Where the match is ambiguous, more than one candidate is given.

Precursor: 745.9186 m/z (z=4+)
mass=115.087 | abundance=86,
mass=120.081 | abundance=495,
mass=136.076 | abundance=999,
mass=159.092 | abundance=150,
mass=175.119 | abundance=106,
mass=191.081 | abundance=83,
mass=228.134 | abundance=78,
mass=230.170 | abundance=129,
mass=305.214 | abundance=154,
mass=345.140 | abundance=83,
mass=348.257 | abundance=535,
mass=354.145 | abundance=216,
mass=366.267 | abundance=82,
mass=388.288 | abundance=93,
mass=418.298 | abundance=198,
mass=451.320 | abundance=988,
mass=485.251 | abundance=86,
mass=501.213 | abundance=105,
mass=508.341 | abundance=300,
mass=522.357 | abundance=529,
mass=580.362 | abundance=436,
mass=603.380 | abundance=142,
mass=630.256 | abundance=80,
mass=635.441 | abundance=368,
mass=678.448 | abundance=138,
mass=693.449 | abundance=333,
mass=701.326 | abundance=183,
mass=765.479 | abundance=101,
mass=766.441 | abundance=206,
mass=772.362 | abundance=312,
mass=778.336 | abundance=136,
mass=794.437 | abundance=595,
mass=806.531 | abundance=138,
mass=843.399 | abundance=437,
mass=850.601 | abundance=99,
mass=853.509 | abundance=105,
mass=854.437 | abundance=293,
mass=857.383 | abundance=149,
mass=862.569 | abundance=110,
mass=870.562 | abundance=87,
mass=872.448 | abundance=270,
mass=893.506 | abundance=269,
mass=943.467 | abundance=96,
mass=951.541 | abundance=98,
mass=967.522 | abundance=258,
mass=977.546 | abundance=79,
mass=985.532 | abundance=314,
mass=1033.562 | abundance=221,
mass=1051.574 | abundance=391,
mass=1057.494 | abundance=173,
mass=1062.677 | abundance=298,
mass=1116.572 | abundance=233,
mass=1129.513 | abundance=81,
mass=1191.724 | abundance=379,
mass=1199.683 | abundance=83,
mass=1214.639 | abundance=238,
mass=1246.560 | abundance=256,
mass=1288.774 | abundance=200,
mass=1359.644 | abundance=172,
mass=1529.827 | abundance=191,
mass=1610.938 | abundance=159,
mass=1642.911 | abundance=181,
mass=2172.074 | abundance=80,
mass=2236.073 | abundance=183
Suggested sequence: (tmtpro)-INFDVTGYIVGANIETYLLEK(tmtpro)
P(correct): 0.99
Mods: a TMTpro tag on the N-terminus and a TMTpro tag on K21 | Explained intensity: 39% | Bond coverage: 10 of 20 | Neutral mass: 2979.645 Da | Order not fixed by the main ion series: N2-D4, T6-G7, I9-I14, E15-Y17
Assigned peaks: 120.081 = Imm-F, 136.076 = Imm-Y, 228.134 = VGA internal, 305.214 = tag ion, 418.298 = b1+, 451.320 = y1+, 580.362 = y2+, 693.449 = y3+, 766.441 = a4+, 794.437 = b4+, 806.531 = y4+, 893.506 = b5+, 1033.562 = b7-H2O+, 1051.574 = b7+, 1199.683 = y7+, 1214.639 = b8+

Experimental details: Sample source (organism): Rattus norvegicus. Experimental condition: material: hippocampus; time: young adult (8 weeks old at start); tmt mix: ethanol gavage and water gavage rats; fraction: 12. The peptides result from digestion with trypsin. Analysis was carried out on Q Exactive HF.